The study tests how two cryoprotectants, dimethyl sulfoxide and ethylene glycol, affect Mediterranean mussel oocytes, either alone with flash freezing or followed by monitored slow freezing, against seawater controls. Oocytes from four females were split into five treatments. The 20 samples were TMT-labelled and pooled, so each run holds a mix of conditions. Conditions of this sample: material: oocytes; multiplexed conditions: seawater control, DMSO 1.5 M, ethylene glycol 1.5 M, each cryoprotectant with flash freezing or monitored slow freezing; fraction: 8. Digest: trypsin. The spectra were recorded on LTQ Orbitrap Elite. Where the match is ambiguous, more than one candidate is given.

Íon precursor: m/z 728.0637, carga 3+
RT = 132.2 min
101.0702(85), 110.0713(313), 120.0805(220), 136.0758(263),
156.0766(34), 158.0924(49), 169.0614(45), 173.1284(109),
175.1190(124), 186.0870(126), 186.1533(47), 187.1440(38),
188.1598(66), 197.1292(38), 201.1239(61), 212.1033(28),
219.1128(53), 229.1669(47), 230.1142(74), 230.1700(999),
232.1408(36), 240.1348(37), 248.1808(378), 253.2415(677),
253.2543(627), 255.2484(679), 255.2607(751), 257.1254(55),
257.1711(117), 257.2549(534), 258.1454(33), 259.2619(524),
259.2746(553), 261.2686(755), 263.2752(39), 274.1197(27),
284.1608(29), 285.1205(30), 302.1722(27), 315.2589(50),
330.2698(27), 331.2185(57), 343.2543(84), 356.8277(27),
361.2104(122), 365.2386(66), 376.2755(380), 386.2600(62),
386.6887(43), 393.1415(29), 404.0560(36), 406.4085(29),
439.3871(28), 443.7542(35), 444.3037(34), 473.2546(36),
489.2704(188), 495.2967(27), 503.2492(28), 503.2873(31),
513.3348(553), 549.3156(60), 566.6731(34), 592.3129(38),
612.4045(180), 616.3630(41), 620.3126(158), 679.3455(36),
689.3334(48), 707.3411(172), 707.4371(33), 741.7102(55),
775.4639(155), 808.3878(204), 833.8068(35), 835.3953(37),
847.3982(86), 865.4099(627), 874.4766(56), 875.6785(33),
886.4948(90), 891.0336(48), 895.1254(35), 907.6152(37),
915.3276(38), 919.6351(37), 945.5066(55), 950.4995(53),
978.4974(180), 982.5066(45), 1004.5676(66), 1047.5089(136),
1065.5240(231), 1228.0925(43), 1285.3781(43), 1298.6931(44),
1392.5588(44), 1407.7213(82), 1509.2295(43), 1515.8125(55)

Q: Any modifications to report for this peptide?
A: Yes; a TMT 6/10/11-plex tag on the N-terminus and a TMT 6/10/11-plex tag on K16.

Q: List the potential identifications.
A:
1. (tmt)-MAGMSTGLSLTQYVHK(tmt) | 0.99

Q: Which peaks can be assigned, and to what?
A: 101.0702 -> imm. Q; 110.0713 -> imm. H; 136.0758 -> imm. Y; 230.1700 -> cleaved tag; 240.1348 -> internal-GLS-H2O; 257.1711 -> y2++; 258.1454 -> internal-GLS; 284.1608 -> internal-SLT-H2O; 302.1722 -> internal-SLT; 361.2104 -> b1; 376.2755 -> y1; 443.7542 -> y5-NH3++; 489.2704 -> b3; 513.3348 -> y2; 592.3129 -> a4; 612.4045 -> y3; 620.3126 -> b4; 679.3455 -> a5; 689.3334 -> b5-H2O; 707.3411 -> b5; 775.4639 -> y4; 808.3878 -> b6; 847.3982 -> b7-H2O; 865.4099 -> b7; 886.4948 -> y5-NH3; 950.4995 -> a8; 978.4974 -> b8; 1004.5676 -> y6; 1047.5089 -> b9-H2O; 1065.5240 -> b9; 1407.7213 -> b12

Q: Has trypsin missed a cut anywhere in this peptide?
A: Missed sites: 0.

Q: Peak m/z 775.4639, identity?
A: Ion: y4. m/z: 775.4639. Corresponds to the last 4 residues (YVHK), charge 1+.

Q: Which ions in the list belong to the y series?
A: y1, y2, y3, y4 and y6.

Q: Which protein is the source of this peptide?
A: Very long-chain specific acyl-CoA dehydrogenase, mitochondrial (MGAL_10B037094, A0A8B6BWA9), residues 348 to 363.